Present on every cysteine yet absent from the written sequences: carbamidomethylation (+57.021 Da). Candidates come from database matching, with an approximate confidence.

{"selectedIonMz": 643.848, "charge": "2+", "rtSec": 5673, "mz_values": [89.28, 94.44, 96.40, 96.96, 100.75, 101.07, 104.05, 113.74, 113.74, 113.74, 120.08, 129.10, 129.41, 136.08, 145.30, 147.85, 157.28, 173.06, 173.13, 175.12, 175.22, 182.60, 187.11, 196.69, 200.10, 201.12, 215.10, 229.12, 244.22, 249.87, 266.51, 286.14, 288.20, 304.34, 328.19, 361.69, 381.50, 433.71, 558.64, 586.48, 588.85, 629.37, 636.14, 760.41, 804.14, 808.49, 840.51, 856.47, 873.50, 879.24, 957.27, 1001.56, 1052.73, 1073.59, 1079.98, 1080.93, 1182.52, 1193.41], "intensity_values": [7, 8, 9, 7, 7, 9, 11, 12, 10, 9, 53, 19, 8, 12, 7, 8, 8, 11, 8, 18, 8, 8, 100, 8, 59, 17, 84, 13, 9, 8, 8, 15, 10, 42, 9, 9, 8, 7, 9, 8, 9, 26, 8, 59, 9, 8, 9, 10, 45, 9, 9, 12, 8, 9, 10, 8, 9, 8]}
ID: DVAQIMNNILR
Estimated confidence: very strong, 99%
Lower-ranked matches: none found
Monoisotopic mass: 1285.6813 Da; Share of listed intensity explained: 48%; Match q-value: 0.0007; Measured neutral mass: 1285.681 Da; Residues the ladder does not order: D1-V2, N7-I9
Annotated peaks: a2+ (187.11), b2+ (215.10), internal AQ (200.10), y6+ (760.41), y7+ (873.50), y5+ (629.37), y1+ (175.12), b3+ (286.14), y8+ (1001.56), M immonium (104.05), y7-NH3+ (856.47), y2+ (288.20), Q immonium (101.07)

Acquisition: Protease for the digest: trypsin. Instrument = Q Exactive.